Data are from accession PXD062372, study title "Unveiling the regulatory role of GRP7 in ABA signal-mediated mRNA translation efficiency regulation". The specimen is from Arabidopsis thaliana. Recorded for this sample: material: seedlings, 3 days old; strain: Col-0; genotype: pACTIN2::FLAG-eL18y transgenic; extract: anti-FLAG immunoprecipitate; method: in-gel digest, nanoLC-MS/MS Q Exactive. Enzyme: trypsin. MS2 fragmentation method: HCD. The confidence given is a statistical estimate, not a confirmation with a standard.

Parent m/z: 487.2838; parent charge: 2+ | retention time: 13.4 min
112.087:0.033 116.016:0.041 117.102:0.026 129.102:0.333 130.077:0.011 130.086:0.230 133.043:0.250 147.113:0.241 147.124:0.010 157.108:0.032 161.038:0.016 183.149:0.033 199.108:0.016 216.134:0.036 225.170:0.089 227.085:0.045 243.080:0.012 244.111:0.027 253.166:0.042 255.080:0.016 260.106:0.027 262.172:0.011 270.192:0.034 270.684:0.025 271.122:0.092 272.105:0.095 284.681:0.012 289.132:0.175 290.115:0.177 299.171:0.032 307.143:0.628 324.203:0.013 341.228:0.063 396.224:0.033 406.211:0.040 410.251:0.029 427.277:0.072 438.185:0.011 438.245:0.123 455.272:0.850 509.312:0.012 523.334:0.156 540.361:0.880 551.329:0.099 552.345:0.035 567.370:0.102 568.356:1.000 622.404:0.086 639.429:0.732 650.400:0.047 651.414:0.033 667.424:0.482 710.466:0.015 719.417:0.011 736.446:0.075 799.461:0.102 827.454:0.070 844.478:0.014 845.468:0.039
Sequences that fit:
1. RLANIVC[Carbamidomethyl]K: 99%
Modifications: carbamidomethylation on C7; Molecular formula: C41H76N14O11S; Precursor mass error: -0.8 ppm; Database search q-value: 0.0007; Residues whose order the peaks leave open: R1-L2
Ion assignments:
112.087:0.033 [Imm-R-NH3] 116.016:0.041 [unknown] 117.102:0.026 [unknown] 129.102:0.333 [y1-H2O] 130.077:0.011 [unknown] 130.086:0.230 [y1-NH3] 133.043:0.250 [Imm-C(cam)] 147.113:0.241 [y1] 147.124:0.010 [unknown] 157.108:0.032 [unknown] 161.038:0.016 [unknown] 183.149:0.033 [unknown] 199.108:0.016 [unknown] 216.134:0.036 [unknown] 225.170:0.089 [unknown] 227.085:0.045 [unknown] 243.080:0.012 [unknown] 244.111:0.027 [unknown] 253.166:0.042 [b2-NH3] 255.080:0.016 [unknown] 260.106:0.027 [int VC[Carbamidomethyl]] 262.172:0.011 [unknown] 270.192:0.034 [b2] 270.684:0.025 [unknown] 271.122:0.092 [unknown] 272.105:0.095 [unknown] 284.681:0.012 [b5²⁺] 289.132:0.175 [y2-H2O] 290.115:0.177 [y2-NH3] 299.171:0.032 [int LAN] 307.143:0.628 [y2] 324.203:0.013 [b3-NH3] 341.228:0.063 [b3] 396.224:0.033 [unknown] 406.211:0.040 [y3] 410.251:0.029 [unknown] 427.277:0.072 [a4] 438.185:0.011 [unknown] 438.245:0.123 [b4-NH3] 455.272:0.850 [b4] 509.312:0.012 [unknown] 523.334:0.156 [unknown] 540.361:0.880 [a5] 551.329:0.099 [b5-NH3] 552.345:0.035 [unknown] 567.370:0.102 [unknown] 568.356:1.000 [b5] 622.404:0.086 [unknown] 639.429:0.732 [a6] 650.400:0.047 [b6-NH3] 651.414:0.033 [unknown] 667.424:0.482 [b6] 710.466:0.015 [unknown] 719.417:0.011 [unknown] 736.446:0.075 [unknown] 799.461:0.102 [a7] 827.454:0.070 [b7] 844.478:0.014 [unknown] 845.468:0.039 [unknown]